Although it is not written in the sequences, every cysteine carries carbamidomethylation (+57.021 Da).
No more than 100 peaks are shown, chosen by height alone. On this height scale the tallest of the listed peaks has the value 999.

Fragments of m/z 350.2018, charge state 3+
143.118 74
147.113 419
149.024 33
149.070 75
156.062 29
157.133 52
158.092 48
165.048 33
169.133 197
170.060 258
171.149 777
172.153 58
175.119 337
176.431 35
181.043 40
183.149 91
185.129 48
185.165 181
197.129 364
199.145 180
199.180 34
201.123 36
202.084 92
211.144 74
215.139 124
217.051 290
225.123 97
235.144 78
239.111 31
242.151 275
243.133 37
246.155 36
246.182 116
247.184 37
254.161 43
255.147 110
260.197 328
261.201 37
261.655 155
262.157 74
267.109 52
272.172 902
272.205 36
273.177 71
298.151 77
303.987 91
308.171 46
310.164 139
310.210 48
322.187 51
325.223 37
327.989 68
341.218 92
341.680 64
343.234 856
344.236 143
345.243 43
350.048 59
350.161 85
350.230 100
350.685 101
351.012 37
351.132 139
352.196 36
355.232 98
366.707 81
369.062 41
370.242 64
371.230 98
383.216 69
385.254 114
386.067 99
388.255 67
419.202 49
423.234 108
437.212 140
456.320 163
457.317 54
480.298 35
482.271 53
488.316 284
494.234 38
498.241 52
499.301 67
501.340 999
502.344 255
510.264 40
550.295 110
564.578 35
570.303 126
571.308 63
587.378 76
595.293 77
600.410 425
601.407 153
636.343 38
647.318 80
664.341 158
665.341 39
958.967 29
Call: GIHELNLPR
P(correct): 99%
Modifications: none
Theoretical neutral mass: 1047.5825 Da
Mass error: +1.0 ppm
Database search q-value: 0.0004
From protein: Serpin A3-8 (SERPINA3-8, A6QPQ2)
Residues: 304-312
Taxon: Bos taurus
Order not fixed by the main ion series: G1-H3
What each peak is: 175.12: y1 +R; 272.17: y2 +P; 385.25: y3 +L; 499.30: y4 +N; 308.17: b3 +GIH; 437.21: b4 +E; 550.30: b5 +L; 664.34: b6 +N; 158.09: y1-NH3; 254.16: y2-H2O; 255.15: y2-NH3; 482.27: y4-NH3; 419.20: b4-H2O; 647.32: b6-NH3; 143.12: a2; 636.34: a6; 273.18: y2 isotope; 665.34: b6 isotope

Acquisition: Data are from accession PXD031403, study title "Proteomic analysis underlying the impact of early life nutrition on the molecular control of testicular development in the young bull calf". Species of origin: Bos taurus. Conditions of this sample: material: testes parenchyma. The enzyme used for digestion was trypsin. Spectra were recorded on Q Exactive using HCD fragmentation.